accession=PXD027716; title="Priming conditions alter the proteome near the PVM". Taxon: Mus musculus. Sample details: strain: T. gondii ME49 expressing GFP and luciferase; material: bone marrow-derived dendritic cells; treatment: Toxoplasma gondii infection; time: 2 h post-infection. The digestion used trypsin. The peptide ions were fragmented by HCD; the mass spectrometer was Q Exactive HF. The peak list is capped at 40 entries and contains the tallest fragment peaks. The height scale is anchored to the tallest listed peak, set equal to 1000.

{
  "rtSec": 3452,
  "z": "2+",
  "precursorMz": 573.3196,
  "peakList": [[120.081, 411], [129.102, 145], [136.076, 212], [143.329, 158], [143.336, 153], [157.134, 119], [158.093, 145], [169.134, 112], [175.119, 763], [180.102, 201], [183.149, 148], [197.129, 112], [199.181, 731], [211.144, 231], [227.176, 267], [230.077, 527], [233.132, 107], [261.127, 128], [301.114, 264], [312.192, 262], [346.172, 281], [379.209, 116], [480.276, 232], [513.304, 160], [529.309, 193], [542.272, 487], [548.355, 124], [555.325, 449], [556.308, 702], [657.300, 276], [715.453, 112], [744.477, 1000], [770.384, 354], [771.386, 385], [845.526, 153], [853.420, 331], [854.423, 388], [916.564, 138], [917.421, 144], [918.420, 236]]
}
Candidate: DNATPVFLLR [99%]
Molecular formula: C52H84N14O15
Error: +0.5 ppm
Explained intensity: 31%
Cleavages seen: 5 of 9
Protein match: WD repeat- and FYVE domain-containing protein 4 (Wdfy4, E9Q2M9)
Position in protein: 1318-1327
Species: Mus musculus
Neutral mass: 1144.625 Da
Order not shown by the fragments: D1-N2, P5-V6, F7-L9
Assignments:
- 175.119: y_1
- 548.355: y_4
- 744.477: y_6
- 845.526: y_7
- 916.564: y_8
- 230.077: b_2
- 301.114: b_3
- 158.093: y_1-NH3
- 120.081: imm. F
Probably co-isolated: LLM[+15.9949]LDYGFR (2+, m/z 572.30): b_2 227.176, y_3 379.209, y_4 542.272, y_5 657.300, y_6 770.384, y_7 917.421